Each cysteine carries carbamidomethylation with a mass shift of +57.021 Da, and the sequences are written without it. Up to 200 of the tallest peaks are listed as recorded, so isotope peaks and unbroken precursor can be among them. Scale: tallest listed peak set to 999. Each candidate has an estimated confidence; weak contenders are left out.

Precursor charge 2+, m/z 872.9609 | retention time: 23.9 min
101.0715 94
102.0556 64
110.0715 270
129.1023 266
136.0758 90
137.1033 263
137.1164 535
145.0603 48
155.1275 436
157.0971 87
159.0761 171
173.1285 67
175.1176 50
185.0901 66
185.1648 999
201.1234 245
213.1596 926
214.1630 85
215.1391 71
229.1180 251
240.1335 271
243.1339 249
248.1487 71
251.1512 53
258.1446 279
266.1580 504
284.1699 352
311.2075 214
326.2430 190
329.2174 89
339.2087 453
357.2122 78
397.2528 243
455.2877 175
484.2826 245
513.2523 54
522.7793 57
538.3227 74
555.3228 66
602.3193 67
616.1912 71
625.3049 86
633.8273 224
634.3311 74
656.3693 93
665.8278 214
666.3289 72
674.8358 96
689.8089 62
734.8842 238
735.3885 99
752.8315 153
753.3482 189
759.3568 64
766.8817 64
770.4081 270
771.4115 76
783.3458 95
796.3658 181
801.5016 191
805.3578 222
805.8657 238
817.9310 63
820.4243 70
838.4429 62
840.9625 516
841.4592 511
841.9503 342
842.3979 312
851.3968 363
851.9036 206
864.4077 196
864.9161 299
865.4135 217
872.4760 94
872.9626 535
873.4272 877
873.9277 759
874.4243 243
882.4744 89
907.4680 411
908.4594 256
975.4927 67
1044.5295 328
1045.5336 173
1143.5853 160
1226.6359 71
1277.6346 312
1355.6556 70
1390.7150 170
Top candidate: LVLEM[+15.9949]VHHNTASLEK[+8.0142] - high
Mods: oxidation on M5 and a heavy SILAC label on K15 | Monoisotopic mass: 1743.9069 Da | Precursor mass error: +0.2 ppm | Matched intensity: 52% | Cleavages seen: 13 of 14 | Protein match: Tyrosine-protein kinase BAZ1B (BAZ1B, Q9UIG0) | Location: 87-101 | Neutral mass: 1743.907 Da | Residues whose order the peaks leave open: L1-V2
Labelled peaks: imm. E = 102.0556; imm. H = 110.0715; y1-H2O = 137.1164; y1 = 155.1275; int AS = 159.0761; int SL-CO = 173.1285; a2 = 185.1648; int SL = 201.1234; b2 = 213.1596; b2 isotope = 214.1630; int LE-CO = 215.1391; int LE = 243.1339; y2-H2O = 266.1580; y2 = 284.1699; b3 = 326.2430; y3 = 397.2528; b4 = 455.2877; y4 = 484.2826; b5-CH4SO = 538.3227; y5 = 555.3228; b5 = 602.3193; y6 = 656.3693; b12-H2O++ = 665.8278; b12-H2O++ isotope = 666.3289; b12++ = 674.8358; y13-CH4SO++ = 734.8842; y13-CH4SO++ isotope = 735.3885; y13++ = 766.8817; y7 = 770.4081; y7 isotope = 771.4115; b7-H2O = 820.4243; b7 = 838.4429; precursor-CH4SO++ = 840.9625; precursor-CH4SO++ isotope = 841.4592; precursor++ = 872.9626; y8 = 907.4680; b8 = 975.4927; y9 = 1044.5295; y9 isotope = 1045.5336; y10 = 1143.5853; y11-CH4SO = 1226.6359

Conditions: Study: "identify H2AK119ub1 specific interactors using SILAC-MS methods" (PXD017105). The material is from Homo sapiens. Experimental condition: strain: HEK293T; material: nuclear extract pull-down; extract: mononucleosome pull-down, in-gel digest; bait: H2AK119ub1 mononucleosome and unmodified H2A mononucleosome mixed. The protease here was trypsin. Spectra were recorded on Q Exactive using HCD fragmentation.